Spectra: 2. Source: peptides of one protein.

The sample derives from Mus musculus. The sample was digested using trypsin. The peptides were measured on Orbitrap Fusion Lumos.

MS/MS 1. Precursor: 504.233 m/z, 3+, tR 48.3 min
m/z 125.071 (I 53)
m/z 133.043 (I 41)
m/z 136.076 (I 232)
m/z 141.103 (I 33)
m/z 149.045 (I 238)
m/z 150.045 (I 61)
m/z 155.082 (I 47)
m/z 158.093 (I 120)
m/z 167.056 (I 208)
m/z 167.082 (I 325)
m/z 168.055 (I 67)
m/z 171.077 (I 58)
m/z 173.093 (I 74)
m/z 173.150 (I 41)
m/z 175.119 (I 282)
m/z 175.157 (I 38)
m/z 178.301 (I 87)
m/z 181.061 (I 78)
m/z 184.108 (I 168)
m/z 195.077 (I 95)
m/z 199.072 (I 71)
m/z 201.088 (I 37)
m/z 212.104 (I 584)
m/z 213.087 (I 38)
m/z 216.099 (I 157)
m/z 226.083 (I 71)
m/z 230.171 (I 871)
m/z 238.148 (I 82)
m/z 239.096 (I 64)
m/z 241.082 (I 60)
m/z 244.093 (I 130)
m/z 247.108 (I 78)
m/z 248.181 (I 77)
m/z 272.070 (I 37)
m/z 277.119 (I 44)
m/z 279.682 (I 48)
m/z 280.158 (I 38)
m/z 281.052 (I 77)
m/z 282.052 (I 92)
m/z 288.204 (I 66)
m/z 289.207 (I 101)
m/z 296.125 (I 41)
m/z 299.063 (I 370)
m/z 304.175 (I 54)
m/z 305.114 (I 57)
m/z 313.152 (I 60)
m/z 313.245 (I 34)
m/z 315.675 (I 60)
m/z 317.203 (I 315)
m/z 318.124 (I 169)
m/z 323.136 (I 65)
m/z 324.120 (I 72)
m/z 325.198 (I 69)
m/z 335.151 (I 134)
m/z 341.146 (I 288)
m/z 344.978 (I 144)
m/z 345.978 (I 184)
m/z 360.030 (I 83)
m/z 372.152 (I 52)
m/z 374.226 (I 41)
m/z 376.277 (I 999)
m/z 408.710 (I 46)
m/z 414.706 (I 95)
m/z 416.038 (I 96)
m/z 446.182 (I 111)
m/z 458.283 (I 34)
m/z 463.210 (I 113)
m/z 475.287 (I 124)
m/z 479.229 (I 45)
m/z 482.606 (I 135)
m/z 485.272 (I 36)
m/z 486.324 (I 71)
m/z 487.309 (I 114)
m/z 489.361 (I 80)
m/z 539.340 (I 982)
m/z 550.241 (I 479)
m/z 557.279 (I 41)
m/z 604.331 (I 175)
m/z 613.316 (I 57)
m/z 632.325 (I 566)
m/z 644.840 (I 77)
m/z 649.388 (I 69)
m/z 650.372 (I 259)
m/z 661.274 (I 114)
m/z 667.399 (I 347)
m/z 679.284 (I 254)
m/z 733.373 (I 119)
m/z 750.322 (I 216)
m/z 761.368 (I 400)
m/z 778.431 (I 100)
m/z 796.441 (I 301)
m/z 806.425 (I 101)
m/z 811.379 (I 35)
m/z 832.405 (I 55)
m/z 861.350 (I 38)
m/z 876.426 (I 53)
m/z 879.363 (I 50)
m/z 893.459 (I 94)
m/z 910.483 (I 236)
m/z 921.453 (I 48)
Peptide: [TMT6plex]-SWEEAESQC[Carbamidomethyl]R
Posterior probability: 0.99
Lower-ranked matches: none close
Annotation: imm. C(cam) at 133.043; y1-NH3 at 158.093; y1 at 175.119; cleaved tag at 230.171; a1 at 289.207; b1 at 317.203; y2-NH3 at 318.124; y2 at 335.151; y3-NH3 at 446.182; y3 at 463.210; a2 at 475.287; b2-H2O at 485.272; y4 at 550.241; a3 at 604.331; b3 at 632.325; y5-H2O at 661.274; y5 at 679.284; a4 at 733.373; y6 at 750.322; b4 at 761.368; b5 at 832.405; y7-H2O at 861.350; y7 at 879.363

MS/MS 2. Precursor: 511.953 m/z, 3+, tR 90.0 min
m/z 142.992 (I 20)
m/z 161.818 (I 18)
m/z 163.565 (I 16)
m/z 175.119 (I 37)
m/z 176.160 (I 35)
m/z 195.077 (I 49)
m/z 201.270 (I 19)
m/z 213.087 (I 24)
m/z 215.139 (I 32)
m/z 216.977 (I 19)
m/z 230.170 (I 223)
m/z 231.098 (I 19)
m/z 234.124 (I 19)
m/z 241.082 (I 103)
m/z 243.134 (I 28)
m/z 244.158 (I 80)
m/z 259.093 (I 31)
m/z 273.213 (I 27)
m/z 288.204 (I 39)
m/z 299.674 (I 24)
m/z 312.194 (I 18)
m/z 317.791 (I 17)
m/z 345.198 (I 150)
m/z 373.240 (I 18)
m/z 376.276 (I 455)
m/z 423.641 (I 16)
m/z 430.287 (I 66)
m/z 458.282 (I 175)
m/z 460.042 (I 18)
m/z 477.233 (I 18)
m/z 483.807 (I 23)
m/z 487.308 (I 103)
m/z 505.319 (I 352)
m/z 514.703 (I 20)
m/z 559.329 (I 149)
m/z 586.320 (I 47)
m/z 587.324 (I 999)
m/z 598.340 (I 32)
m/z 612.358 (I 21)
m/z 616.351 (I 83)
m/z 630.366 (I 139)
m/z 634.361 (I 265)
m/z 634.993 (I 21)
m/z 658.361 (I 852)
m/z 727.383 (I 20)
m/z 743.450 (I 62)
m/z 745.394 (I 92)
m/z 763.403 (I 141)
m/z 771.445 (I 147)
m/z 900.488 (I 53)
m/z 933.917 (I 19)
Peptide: [TMT6plex]-DLEALEEEK[TMT6plex]
Posterior probability: 0.99
Lower-ranked matches: none close
Annotation: int. LE-CO at 215.139; cleaved tag at 230.170; int. EE-CO at 231.098; int. EE-H2O at 241.082; int. LE at 243.134; y2-H2O 2+ at 244.158; int. EE at 259.093; b1 at 345.198; y1 at 376.276; a2 at 430.287; b2 at 458.282; y2-H2O at 487.308; y2 at 505.319; a3 at 559.329; y8-H2O 2+ at 586.320; b3 at 587.324; y3-H2O at 616.351; a4 at 630.366; y3 at 634.361; b4 at 658.361; a5 at 743.450; y4-H2O at 745.394; y4 at 763.403; b5 at 771.445; b6 at 900.488

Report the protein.
Brevican core protein (Bcan, Q61361).

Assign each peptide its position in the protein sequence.
DLEALEEEK (456-464), SWEEAESQCR (684-693).

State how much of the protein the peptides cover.
The peptides cover 19 of the 883 residues, i.e. 2%.